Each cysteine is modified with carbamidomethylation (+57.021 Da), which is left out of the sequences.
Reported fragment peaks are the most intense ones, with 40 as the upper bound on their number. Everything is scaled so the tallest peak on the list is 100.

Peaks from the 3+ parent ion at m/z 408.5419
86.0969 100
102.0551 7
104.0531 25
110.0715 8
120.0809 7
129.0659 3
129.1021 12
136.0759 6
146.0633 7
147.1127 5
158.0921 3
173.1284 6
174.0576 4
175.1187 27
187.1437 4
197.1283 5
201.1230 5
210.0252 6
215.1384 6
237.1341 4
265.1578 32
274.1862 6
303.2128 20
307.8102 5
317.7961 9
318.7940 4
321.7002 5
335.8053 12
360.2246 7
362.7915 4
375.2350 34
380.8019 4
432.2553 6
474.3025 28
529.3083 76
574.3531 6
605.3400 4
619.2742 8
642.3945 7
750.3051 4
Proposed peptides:
1) M[Oxidation]KVDEMVTVR, firm
Molecular formula: C50H90N14O17S2
Theoretical neutral mass: 1222.6050 Da
Precursor mass error: -0.9 ppm
Bonds covered: 5 of 9
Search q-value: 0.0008
Neutral mass: 1222.604 Da
Order not fixed by the main ion series: M1-E5
Labelled peaks:
  375.2350 y(3)
  474.3025 y(4)
  175.1187 y(1)
  104.0531 imm M
  619.2742 b(5)
  102.0551 imm E
  274.1862 y(2)
  605.3400 y(5)
  750.3051 b(6)
  158.0921 y(1)-NH3

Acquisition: Proteins were proteolysed with trypsin. The technique used to fragment the peptides was HCD.